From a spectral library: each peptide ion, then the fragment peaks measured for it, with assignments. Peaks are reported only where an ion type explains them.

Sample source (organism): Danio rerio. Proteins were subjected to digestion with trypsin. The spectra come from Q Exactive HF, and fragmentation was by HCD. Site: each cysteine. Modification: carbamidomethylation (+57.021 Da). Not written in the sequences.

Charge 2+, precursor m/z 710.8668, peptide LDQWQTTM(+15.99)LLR
1. mz 1064.555; relInt 68.7; assignment y8
2. mz 1000.552; relInt 45.9; assignment y8-CH4SO
3. mz 878.473; relInt 91.5; assignment y7
4. mz 861.454; relInt 14.5; assignment y7-NH3
5. mz 860.477; relInt 16.7; assignment y7-H2O
6. mz 814.473; relInt 46.5; assignment y7-CH4SO
7. mz 750.415; relInt 100.0; assignment y6
8. mz 686.415; relInt 42.8; assignment y6-CH4SO
9. mz 671.308; relInt 14.6; assignment b5
10. mz 649.369; relInt 36.0; assignment y5
11. mz 587.802; relInt 28.9; assignment y9-H2O^2
12. mz 548.318; relInt 32.6; assignment y4
13. mz 543.256; relInt 25.4; assignment b4
14. mz 357.175; relInt 74.8; assignment b3
15. mz 288.203; relInt 22.9; assignment y2
16. mz 244.093; relInt 35.5; assignment internal DQ
17. mz 229.118; relInt 43.0; assignment b2
18. mz 201.123; relInt 25.4; assignment a2
19. mz 175.119; relInt 32.0; assignment y1
20. mz 159.092; relInt 18.7; assignment imm. W
Chance of being right: 99%